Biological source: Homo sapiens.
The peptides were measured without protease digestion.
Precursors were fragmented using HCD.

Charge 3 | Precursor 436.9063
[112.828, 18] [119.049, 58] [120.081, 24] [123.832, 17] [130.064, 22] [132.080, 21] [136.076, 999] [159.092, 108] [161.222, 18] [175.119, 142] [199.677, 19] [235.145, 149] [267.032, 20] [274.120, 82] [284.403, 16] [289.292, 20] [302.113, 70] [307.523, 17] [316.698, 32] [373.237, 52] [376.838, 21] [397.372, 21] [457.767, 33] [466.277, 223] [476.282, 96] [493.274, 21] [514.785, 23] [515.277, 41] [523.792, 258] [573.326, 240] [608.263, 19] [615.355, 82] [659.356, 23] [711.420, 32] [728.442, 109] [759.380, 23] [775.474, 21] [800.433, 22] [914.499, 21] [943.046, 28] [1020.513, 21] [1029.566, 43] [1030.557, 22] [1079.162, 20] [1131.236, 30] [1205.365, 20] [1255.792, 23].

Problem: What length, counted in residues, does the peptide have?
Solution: It contains 10 residues.

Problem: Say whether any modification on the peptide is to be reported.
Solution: None to report.

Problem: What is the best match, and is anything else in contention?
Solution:
  YVDWIRSTLR - high

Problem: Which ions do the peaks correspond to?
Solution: 136.076 [Imm-Y] | 159.092 [Imm-W] | 175.119 [y1] | 235.145 [a2] | 274.120 [internal DW-CO] | 302.113 [internal DW] | 316.698 [y5^2+] | 373.237 [y6^2+] | 457.767 [y7-NH3^2+] | 466.277 [y7^2+] | 476.282 [y4] | 514.785 [y8-H2O^2+] | 515.277 [y8-NH3^2+] | 523.792 [y8^2+] | 573.326 [y9^2+] | 615.355 [y5-NH3] | 728.442 [y6-NH3]